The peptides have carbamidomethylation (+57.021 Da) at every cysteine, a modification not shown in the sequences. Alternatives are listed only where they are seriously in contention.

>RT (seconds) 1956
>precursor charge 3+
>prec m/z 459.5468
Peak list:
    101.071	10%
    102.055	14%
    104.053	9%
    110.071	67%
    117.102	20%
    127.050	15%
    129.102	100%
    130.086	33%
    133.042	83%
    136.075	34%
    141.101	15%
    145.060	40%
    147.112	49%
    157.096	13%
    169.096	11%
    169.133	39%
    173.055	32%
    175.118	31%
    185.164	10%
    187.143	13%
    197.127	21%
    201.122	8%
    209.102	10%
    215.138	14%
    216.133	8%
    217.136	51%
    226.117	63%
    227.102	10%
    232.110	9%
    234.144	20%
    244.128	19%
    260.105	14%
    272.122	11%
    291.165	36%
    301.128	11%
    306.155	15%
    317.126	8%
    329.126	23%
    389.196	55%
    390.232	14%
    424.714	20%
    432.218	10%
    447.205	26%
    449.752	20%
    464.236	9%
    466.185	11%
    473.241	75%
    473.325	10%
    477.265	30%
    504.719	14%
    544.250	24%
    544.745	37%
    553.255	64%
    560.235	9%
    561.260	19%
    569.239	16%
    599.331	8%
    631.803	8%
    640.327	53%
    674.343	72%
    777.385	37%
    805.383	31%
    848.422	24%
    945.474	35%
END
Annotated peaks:
110.071 H immonium
129.102 y1-H2O+
130.086 y1-NH3+
133.042 C(cam) immonium
136.075 Y immonium
141.101 internal PA-CO
145.060 a2+
147.112 y1+
157.096 internal GV
169.096 internal PA
173.055 b2+
209.102 internal AH
216.133 y2-H2O+
232.110 internal VC-CO
234.144 y2+
244.128 a3+
260.105 internal VC
272.122 b3+
291.165 y3+
301.128 internal HY
306.155 internal PAH
317.126 internal GVC
329.126 internal CPA
389.196 y7++
390.232 y4+
424.714 y8++
464.236 y9-H2O++
466.185 internal CPAH
473.241 y9++
477.265 y5+
544.250 y10-H2O++
544.745 y10-NH3++
553.255 y10++
640.327 y6+
777.385 y7+
848.422 y8+
945.474 y9+
Best candidate: N[Deamidated]GVCPAHYSVGSK
Probability: 0.95
PTMs: deamidation on N1 | Monoisotopic mass: 1375.6191 Da | Share of listed intensity explained: 67% | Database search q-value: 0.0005 | From protein: Small ribosomal subunit protein eS19 (rps19, A0A671WK83) | Position in protein: 85-97 | Precursor neutral mass: 1375.619 Da

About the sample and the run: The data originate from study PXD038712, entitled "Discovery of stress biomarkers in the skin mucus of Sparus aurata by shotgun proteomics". Species of origin: Sparus aurata. Experimental condition: material: skin mucus; treatment: hypoxia. The proteins were cleaved with trypsin. The instrument used was Q Exactive.